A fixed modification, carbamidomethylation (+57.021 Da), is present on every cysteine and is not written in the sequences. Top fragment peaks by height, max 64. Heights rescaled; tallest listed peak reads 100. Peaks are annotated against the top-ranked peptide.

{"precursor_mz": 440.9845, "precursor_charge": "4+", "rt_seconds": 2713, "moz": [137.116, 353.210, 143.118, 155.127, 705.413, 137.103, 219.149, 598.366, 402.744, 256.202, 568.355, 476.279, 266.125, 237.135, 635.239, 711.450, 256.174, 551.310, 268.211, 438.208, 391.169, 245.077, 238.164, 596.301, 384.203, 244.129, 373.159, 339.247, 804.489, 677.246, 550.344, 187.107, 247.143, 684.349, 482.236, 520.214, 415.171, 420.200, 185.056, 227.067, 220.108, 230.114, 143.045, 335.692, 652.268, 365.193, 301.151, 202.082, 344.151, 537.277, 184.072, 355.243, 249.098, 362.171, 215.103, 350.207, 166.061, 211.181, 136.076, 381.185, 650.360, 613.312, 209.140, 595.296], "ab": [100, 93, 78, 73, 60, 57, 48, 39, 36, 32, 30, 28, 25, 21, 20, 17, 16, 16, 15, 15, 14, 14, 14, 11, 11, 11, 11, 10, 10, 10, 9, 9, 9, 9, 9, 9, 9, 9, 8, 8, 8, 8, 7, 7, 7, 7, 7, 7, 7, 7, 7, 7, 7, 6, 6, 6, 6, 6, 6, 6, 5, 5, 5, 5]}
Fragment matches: 155.127 -> y1; 268.211 -> y2; 339.247 -> y3; 568.355 -> y5; 705.413 -> y6; 353.210 -> y6++; 804.489 -> y7; 402.744 -> y7++; 476.279 -> y8++; 137.116 -> y1-H2O; 550.344 -> y5-H2O; 202.082 -> a2; 301.151 -> internal-QTA; 362.171 -> internal-DVF; 365.193 -> internal-VHQ; 381.185 -> internal-K[Label:13C(6)15N(2)]ED; 384.203 -> internal-FVH; 438.208 -> internal-HQTA; 482.236 -> internal-DTK[Label:13C(6)15N(2)]E
Call: NDTK[Label:13C(6)15N(2)]EDVFVHQTAIK[Label:13C(6)15N(2)] (confidence 0.99)
Mods: a heavy SILAC label on K4 and a heavy SILAC label on K15
Chemical formula: C64[13C]12H121N17[15N]4O26
Theoretical neutral mass: 1759.9076 Da
Mass error: +0.8 ppm
Explained intensity: 45%
Bond coverage: 7 of 14
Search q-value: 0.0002
Neutral mass: 1759.909 Da
Order taken from the database: N1-V7, Q11-T12

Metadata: The origin of the sample is Homo sapiens. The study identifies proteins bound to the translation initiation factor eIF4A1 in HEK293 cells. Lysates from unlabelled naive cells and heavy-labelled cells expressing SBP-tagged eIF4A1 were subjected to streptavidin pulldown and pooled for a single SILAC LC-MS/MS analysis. Sample details: strain: HEK293; material: cells; extract: streptavidin pulldown; silac mix: light naive cells vs heavy SBP-tagged eIF4A1-expressing cells. Digestion protease: trypsin. MS instrument: Q Exactive.